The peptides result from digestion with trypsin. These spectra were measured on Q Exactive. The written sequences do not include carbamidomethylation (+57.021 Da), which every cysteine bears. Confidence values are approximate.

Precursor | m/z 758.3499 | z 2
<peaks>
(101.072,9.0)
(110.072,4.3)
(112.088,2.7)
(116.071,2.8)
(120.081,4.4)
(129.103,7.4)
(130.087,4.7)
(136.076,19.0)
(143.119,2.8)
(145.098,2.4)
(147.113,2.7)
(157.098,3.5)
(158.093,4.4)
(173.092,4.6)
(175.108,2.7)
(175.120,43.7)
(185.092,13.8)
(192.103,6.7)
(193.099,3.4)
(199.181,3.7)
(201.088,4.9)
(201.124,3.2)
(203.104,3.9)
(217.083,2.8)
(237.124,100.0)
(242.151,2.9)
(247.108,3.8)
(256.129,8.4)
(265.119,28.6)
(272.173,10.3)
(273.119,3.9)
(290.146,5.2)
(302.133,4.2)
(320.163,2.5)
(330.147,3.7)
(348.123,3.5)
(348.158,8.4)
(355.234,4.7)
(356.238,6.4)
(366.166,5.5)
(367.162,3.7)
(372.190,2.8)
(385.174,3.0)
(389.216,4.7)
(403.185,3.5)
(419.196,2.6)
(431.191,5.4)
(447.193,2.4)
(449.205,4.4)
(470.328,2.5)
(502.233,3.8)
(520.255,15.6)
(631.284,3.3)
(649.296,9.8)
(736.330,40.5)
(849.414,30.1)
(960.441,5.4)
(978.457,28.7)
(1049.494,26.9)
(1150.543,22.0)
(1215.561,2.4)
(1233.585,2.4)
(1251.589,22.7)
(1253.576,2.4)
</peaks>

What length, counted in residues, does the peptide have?
It has 13 residues.

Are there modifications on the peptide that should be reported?
No.

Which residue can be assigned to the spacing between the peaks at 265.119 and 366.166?
The interval measures 101.047 and matches threonine (T), residue mass 101.048.

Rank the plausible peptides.
TYTTAEISEMVDR
Estimated probability: 0.99

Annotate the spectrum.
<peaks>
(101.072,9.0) ?
(110.072,4.3) ?
(112.088,2.7) imm. R-NH3
(116.071,2.8) ?
(120.081,4.4) ?
(129.103,7.4) ?
(130.087,4.7) ?
(136.076,19.0) imm. Y
(143.119,2.8) ?
(145.098,2.4) int. TA-CO
(147.113,2.7) ?
(157.098,3.5) ?
(158.093,4.4) y1-NH3
(173.092,4.6) int. TA
(175.108,2.7) int. TT-CO
(175.120,43.7) y1
(185.092,13.8) int. TT-H2O
(192.103,6.7) ?
(193.099,3.4) ?
(199.181,3.7) ?
(201.088,4.9) int. AE
(201.124,3.2) int. IS
(203.104,3.9) int. TT
(217.083,2.8) int. SE
(237.124,100.0) a2
(242.151,2.9) ?
(247.108,3.8) b2-H2O
(256.129,8.4) ?
(265.119,28.6) b2
(272.173,10.3) ?
(273.119,3.9) y2-NH3
(290.146,5.2) y2
(302.133,4.2) int. TAE
(320.163,2.5) ?
(330.147,3.7) ?
(348.123,3.5) int. SEM
(348.158,8.4) b3-H2O
(355.234,4.7) ?
(356.238,6.4) ?
(366.166,5.5) b3
(367.162,3.7) ?
(372.190,2.8) y3-NH3
(385.174,3.0) ?
(389.216,4.7) y3
(403.185,3.5) int. TTAE
(419.196,2.6) ?
(431.191,5.4) ?
(447.193,2.4) int. SEMV
(449.205,4.4) b4-H2O
(470.328,2.5) ?
(502.233,3.8) ?
(520.255,15.6) y4
(631.284,3.3) y5-H2O
(649.296,9.8) y5
(736.330,40.5) y6
(849.414,30.1) y7
(960.441,5.4) y8-H2O
(978.457,28.7) y8
(1049.494,26.9) y9
(1150.543,22.0) y10
(1215.561,2.4) ?
(1233.585,2.4) y11-H2O
(1251.589,22.7) y11
(1253.576,2.4) ?
</peaks>

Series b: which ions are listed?
b2 and b3.

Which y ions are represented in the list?
y1, y2, y3, y4, y5, y6, y7, y8, y9, y10 and y11.

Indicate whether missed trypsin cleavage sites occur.
It has none.